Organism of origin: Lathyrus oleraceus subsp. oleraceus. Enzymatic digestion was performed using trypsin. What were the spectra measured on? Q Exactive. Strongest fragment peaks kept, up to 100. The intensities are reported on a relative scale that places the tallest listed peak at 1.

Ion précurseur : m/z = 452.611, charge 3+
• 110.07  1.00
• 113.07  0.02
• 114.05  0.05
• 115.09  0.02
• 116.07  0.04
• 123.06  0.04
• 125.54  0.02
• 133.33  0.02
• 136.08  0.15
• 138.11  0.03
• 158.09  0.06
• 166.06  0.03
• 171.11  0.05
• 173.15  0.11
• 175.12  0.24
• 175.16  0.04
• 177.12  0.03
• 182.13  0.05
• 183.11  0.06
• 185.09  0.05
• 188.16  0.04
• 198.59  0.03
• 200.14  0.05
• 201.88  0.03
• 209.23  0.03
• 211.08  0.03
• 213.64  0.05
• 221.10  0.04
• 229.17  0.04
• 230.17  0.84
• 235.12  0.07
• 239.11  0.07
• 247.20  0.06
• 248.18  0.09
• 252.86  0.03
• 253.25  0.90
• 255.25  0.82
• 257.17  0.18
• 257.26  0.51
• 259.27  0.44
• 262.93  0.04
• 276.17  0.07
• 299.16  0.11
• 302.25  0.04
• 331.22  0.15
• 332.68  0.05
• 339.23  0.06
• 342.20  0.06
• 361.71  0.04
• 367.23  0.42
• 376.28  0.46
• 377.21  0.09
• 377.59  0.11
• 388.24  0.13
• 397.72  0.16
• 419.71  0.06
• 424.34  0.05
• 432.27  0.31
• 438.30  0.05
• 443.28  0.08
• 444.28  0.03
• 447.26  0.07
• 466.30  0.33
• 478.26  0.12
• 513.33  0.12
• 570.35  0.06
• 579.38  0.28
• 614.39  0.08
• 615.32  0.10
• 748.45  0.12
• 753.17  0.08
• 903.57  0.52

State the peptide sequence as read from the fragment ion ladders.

In neutral form, the 3+ precursor at m/z 452.611 has a mass of 1354.811 Da.

Series: y; read from: C-terminus; start: water plus a proton (19.018):
y1 376.28: +357.26 = K(+229.16)
y2 513.33: +137.05 = H
y3 614.39: +101.06 = T
Whole peptide (MH+) minus the last y ion: 741.43 = an open gap

b ions read from the N-terminal end; the starting point is a proton (1.007):
b1 367.23: +366.22 = H with the terminal +229.16
b2 466.30: +99.07 = V
b3 579.38: +113.08 = L/I

The complement of y 614.39 lies 163.06 from b 579.38: Y

The matching peptide is [TMT6plex]-HVLYTHK[TMT6plex]; 1354.813 Da is its calculated mass. The ladders do not distinguish L from I.

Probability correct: 0.95
Marked peaks: 110.07 imm. H; 136.08 imm. Y; 230.17 cleaved tag; 257.17 y2^2; 339.23 a1; 367.23 b1; 376.28 y1; 438.30 a2; 466.30 b2; 513.33 y2; 579.38 b3; 614.39 y3